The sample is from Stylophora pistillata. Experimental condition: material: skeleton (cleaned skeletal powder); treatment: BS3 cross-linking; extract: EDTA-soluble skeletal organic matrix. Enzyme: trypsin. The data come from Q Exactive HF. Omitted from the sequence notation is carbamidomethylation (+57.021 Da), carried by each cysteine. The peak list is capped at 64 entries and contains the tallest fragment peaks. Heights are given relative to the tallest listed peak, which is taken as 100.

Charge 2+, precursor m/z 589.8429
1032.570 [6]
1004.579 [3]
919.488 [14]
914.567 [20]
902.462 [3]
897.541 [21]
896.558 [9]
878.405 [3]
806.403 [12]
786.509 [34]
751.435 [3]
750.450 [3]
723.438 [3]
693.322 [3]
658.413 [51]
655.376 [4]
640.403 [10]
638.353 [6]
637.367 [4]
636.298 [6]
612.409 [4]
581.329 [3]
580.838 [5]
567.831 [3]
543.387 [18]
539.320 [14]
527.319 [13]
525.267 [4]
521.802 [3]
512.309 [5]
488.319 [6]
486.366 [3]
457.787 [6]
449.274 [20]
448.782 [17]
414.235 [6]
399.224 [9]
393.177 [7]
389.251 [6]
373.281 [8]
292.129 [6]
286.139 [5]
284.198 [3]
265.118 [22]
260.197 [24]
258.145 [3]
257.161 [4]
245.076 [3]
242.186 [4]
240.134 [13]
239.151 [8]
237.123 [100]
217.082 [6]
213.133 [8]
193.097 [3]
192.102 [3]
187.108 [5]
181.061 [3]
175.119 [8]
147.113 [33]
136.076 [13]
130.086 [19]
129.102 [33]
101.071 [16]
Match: TYQKDGILLK
Match probability: 99%
PTMs: none
Elemental formula: C54H91N13O16
Monoisotopic mass: 1177.6707 Da
Intensity explained: 82%
Cleavages seen: 9 of 9
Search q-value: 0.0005
Protein match: Neurexin-like protein (M1SN50)
Position in protein: 161-170
Precursor neutral mass: 1177.671 Da
Order not shown by the fragments: none
Matched peaks: imm Q = 101.071, y1-H2O = 129.102, y1-NH3 = 130.086, imm Y = 136.076, y1 = 147.113, a2 = 237.123, y2-H2O = 242.186, internal QK = 257.161, y2 = 260.197, b2 = 265.118, internal GIL = 284.198, internal DGI = 286.139, internal YQ = 292.129, y3 = 373.281, b3 = 393.177, internal DGIL = 399.224, internal KDGI = 414.235, y8-H2O^2 = 448.782, y8-NH3^2 = 449.274, y8^2 = 457.787, y4 = 486.366, y9^2 = 539.320, y5 = 543.387, parent-H2O^2 = 580.838, parent-NH3^2 = 581.329, b5 = 636.298, y6-H2O = 640.403, y6 = 658.413, b6 = 693.322, y7 = 786.509, b7 = 806.403, y8-H2O = 896.558, y8-NH3 = 897.541, b8-NH3 = 902.462, y8 = 914.567, b8 = 919.488, a9 = 1004.579, b9 = 1032.570